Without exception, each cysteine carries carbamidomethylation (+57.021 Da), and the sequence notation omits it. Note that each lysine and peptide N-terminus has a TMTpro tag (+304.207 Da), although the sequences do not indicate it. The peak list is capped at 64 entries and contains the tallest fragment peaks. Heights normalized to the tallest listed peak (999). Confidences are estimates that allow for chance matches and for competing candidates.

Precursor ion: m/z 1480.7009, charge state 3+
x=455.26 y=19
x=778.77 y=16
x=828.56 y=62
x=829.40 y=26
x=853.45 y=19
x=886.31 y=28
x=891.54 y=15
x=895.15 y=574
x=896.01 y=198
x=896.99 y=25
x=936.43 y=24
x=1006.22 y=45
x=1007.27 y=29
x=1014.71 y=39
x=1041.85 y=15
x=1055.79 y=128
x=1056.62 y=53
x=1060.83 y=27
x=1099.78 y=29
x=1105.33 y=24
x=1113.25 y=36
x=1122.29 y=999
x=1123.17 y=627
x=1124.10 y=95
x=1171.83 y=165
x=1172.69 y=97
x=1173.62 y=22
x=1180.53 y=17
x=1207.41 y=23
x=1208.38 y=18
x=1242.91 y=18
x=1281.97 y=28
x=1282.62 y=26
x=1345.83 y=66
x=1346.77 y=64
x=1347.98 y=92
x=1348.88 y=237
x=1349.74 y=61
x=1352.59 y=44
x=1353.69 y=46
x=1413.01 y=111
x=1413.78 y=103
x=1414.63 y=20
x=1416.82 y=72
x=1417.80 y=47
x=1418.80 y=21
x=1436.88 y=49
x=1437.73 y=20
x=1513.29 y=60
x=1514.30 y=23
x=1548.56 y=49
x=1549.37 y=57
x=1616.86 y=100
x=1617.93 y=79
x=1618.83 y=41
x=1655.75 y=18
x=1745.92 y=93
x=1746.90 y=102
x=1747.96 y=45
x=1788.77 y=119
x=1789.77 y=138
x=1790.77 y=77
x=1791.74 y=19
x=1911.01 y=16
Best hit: LGLGIDEDEVAAEEPNAAVPDEIPPLEGDEDASRMEEVD, probability 0.90
Modifications: only the fixed ones; Molecular formula: C181[13C]7H296N44[15N]2O75S; Theoretical neutral mass: 4439.0658 Da; Mass error: +3.4 ppm; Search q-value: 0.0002; Protein: Heat shock protein HSP 90-beta (HSP90AB1, P08238); Location: 686-724; Protein's organism: Homo sapiens; Order not fixed by the main ion series: L1-V10, A12-E13, P15-A18, P20-I23, P24-E27, G28-D29, E30-D31, A32-D39
Ion assignments: 936.43: y8, 1180.53: y10, 1352.59: y12, 1788.77: y16, 895.15: y16^2, 1122.29: y20^2, 1171.83: y21^2, 1347.98: y25^2, 1413.01: y26^2, 1345.83: b10, 1416.82: b11, 1616.86: b13, 1745.92: b14, 1346.77: b10 M+1, 1353.69: y12 M+1, 1417.80: b11 M+1, 1617.93: b13 M+1, 1746.90: b14 M+1, 1789.77: y16 M+1

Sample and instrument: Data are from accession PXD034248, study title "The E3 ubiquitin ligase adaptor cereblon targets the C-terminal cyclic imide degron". Species: Homo sapiens. For digestion, trypsin was used. Spectra were acquired by CID fragmentation. Fragment tolerance: 0.5 m/z.